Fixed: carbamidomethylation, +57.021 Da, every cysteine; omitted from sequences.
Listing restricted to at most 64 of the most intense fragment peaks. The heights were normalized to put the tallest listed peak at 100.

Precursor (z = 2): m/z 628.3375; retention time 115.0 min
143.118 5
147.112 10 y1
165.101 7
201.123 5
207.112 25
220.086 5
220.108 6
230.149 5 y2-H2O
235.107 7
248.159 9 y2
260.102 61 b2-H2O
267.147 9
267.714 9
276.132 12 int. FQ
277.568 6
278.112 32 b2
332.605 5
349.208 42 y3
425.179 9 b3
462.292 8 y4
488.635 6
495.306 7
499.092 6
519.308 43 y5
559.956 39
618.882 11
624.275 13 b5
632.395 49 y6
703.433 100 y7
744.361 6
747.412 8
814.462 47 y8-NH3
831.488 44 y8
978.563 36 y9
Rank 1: (carb)-SFFQALGITTK [0.99]
Monoisotopic mass: 1254.6608 Da
Share of listed intensity explained: 75%
Cleavages seen: 9 of 10
Measured neutral mass: 1254.660 Da

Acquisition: Material from Homo sapiens was analysed. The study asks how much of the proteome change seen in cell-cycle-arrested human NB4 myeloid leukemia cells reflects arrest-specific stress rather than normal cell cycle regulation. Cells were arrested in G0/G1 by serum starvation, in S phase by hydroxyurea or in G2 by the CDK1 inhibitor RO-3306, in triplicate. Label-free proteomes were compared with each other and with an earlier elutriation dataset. Fragmentation: HCD.